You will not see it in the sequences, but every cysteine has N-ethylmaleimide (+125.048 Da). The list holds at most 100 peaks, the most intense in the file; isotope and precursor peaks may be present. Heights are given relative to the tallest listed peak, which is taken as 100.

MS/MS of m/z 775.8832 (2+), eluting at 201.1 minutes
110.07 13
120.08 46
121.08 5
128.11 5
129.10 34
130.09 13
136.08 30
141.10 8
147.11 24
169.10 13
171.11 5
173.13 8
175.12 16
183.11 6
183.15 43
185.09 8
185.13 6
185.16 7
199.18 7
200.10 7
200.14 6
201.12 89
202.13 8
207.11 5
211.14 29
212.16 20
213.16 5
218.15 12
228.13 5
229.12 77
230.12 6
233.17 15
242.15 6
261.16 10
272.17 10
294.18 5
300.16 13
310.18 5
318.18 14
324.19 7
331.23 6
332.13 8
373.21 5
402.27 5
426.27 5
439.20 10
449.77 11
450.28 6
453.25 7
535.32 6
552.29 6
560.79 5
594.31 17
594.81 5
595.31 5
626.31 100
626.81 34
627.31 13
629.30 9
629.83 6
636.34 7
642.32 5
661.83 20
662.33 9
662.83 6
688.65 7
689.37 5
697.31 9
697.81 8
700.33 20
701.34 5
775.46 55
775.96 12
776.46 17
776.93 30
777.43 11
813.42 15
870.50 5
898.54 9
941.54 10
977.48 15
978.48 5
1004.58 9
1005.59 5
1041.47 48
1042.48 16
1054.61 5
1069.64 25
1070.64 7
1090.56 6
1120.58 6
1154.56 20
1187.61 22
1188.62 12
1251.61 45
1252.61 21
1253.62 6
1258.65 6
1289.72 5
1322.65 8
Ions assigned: 626.31 y10++; 201.12 a2; 229.12 b2; 1041.47 y8; 120.08 immonium F; 1251.61 y10; 183.15 internal PL-CO; 626.81 y10++ isotope; 129.10 y1-H2O; 211.14 internal PL; 147.11 y1; 1187.61 y10-CH4SO; 1252.61 y10 isotope; 700.33 y6; 1154.56 y9; 661.83 y11++; 594.31 y10-CH4SO++; 1042.48 y8 isotope; 977.48 y8-CH4SO; 813.42 y7; 130.09 y1-NH3; 300.16 b3; 627.31 y10++ 2nd isotope; 169.10 internal AP; 1188.62 y10-CH4SO isotope; 439.20 internal PLC; 662.33 y11++ isotope; 629.30 y5; 141.10 internal AP-CO; 202.13 a2 isotope; 1322.65 y11; 636.34 y6-CH4SO; 662.83 y11++ 2nd isotope; 552.29 internal PLCL; 1090.56 y9-CH4SO; 230.12 b2 isotope; 185.13 internal IA; 1253.62 y10 2nd isotope; 1258.65 y11-CH4SO; 629.83 y11-CH4SO++; 701.34 y6 isotope; 294.18 y2; 594.81 y10-CH4SO++ isotope; 595.31 y10-CH4SO++ 2nd isotope; 121.08 immonium F isotope; 978.48 y8-CH4SO isotope
Possible sequences:
#1 DIAPLCLAM(+15.99)STFK: very high, 99%
Modified residues: oxidation on M9
Cleavages seen: 9 of 12
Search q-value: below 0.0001
Protein match: Gem-associated protein 5 (rig, Q86BY9)
Species: Drosophila melanogaster
Measured neutral mass: 1549.752 Da
Order not shown by the fragments: D1-I2, M9-T11

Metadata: The sample is from Drosophila melanogaster. Recorded for this sample: strain: S2R+; material: cells; genotype: control knockdown (lacZ dsRNA). The peptides result from digestion with trypsin. The instrument was Q Exactive Plus, and the fragmentation method was HCD.